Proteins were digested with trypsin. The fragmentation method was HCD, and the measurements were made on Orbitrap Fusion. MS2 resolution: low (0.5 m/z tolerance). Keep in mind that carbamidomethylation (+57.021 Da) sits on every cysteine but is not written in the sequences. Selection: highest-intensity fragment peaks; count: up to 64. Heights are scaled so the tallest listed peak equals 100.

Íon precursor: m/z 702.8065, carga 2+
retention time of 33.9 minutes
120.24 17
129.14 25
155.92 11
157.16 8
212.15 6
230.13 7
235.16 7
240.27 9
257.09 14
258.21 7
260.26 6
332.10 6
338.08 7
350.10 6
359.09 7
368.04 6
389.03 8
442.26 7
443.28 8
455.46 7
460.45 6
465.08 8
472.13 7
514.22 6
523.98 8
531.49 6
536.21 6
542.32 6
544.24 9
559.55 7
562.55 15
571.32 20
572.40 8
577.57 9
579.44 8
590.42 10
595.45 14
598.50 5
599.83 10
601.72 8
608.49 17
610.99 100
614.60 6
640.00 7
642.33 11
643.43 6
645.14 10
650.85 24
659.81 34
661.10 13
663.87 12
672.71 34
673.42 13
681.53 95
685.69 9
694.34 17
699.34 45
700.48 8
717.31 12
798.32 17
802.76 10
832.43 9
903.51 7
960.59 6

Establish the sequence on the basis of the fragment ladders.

Given a precursor m/z of 702.8065 and a charge of 2+, the neutral mass equals 1403.598 Da.

y series, C-terminal end first, starting from the mass of water plus a proton (19.018):
y1 155.92: +136.90 = H
y2 257.09: +101.17 = T
y? 443.28: +186.19 = tentatively W, or A + D, or E + G, or S + V, order unknown
y? 514.22: +70.94 = A
y? 571.32: +57.10 = G
y? 642.33: +71.01 = A
y? 699.34: +57.01 = G
y? 798.32: +98.98 = V
What remains between the final y ion and the whole peptide (MH+)? 606.29 = a gap (residues unknown)

b series, read from the N-terminus, starting from a proton (1.007):
b2 235.16: +234.15 = tentatively A + Y, or F + S, or H + P, or M(+15.99) + S, order unknown
b3 350.10: +114.94 = D
b4 465.08: +114.98 = D
b5 536.21: +71.13 = A

Joining the ladders at b 536.21 and y 798.32: 71.08 = A

Together the steps give (234.15 Da)DDAAVGAGA(186.19 Da)TH, with each open stretch written as its mass.

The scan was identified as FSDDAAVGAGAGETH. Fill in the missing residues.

FS weighs 234.100, for the gap of 234.15.
GE weighs 186.064, for the gap of 186.19.
Peptide mass: 1403.595 Da (calculated).

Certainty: secure
Annotated peaks: 155.92 y1, 235.16 b2, 257.09 y2, 332.10 b3-H2O, 350.10 b3, 443.28 y4, 465.08 b4, 514.22 y5, 536.21 b5, 571.32 y6, 572.40 y6 M+1, 642.33 y7, 643.43 y7 M+1, 699.34 y8, 700.48 y8 M+1, 798.32 y9